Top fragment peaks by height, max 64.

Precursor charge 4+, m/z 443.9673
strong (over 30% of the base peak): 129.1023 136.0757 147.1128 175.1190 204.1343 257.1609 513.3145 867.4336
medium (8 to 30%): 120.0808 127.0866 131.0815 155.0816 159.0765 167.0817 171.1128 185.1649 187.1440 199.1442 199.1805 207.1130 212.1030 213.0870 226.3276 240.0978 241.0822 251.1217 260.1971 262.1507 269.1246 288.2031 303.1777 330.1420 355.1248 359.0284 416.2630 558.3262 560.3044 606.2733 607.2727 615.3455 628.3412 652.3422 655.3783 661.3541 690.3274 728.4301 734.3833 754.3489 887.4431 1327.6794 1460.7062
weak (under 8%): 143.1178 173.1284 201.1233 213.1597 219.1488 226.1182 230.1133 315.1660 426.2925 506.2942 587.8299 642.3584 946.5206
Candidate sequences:
  TPNGPNMDKKEDLEGK | 90%
Error: -0.5 ppm | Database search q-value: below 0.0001 | Organism: Rattus norvegicus
Interpreted peaks: {"147.1128": "y1", "204.1343": "y2", "690.3274": "y6", "946.5206": "y8", "1460.7062": "y13", "129.1023": "y1-H2O", "315.1660": "y3-H2O", "171.1128": "a2"}

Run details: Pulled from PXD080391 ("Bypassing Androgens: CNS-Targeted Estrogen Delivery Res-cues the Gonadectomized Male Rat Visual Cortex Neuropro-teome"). Species sampled: Rattus norvegicus. Sample conditions: strain: Brown Norway; material: visual cortex; treatment: orchiectomy. The peptides come from proteins digested with trypsin. The mass spectrometer was Orbitrap Exploris 480.